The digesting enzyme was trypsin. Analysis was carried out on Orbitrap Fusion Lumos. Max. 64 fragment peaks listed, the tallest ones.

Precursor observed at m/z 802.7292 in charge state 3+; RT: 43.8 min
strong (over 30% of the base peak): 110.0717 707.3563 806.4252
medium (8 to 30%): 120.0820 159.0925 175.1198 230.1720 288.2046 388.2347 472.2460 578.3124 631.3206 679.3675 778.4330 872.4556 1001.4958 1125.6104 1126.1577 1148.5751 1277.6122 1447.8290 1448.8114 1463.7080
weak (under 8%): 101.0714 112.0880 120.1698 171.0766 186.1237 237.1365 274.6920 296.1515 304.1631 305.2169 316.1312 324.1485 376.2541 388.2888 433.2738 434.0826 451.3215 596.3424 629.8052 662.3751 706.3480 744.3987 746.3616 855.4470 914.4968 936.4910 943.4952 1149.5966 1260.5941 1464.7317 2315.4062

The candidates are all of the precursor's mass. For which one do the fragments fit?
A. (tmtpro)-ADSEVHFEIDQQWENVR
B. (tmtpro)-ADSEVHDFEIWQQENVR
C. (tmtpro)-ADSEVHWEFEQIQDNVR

C. b and y ions matched: 9 for A, 9 for B and 16 for C.

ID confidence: confident, 99%
Labelled peaks:
| m/z | ion |
|---|---|
| 101.0714 | immonium Q |
| 110.0717 | immonium H |
| 112.0880 | immonium R-NH3 |
| 120.0820 | immonium F |
| 159.0925 | immonium W |
| 175.1198 | y1 |
| 237.1365 | internal-VH |
| 296.1515 | internal-HW-CO |
| 305.2169 | tag ion |
| 316.1312 | internal-WE |
| 324.1485 | internal-HW |
| 376.2541 | b1 |
| 388.2347 | y3 |
| 472.2460 | b6²⁺ |
| 578.3124 | b3 |
| 629.8052 | b8²⁺ |
| 631.3206 | y5 |
| 707.3563 | b4 |
| 744.3987 | y6 |
| 778.4330 | a5 |
| 806.4252 | b5 |
| 855.4470 | y7-NH3 |
| 872.4556 | y7 |
| 943.4952 | b6 |
| 1001.4958 | y8 |
| 1148.5751 | y9 |
| 1260.5941 | y10-NH3 |
| 1277.6122 | y10 |
| 1463.7080 | y11 |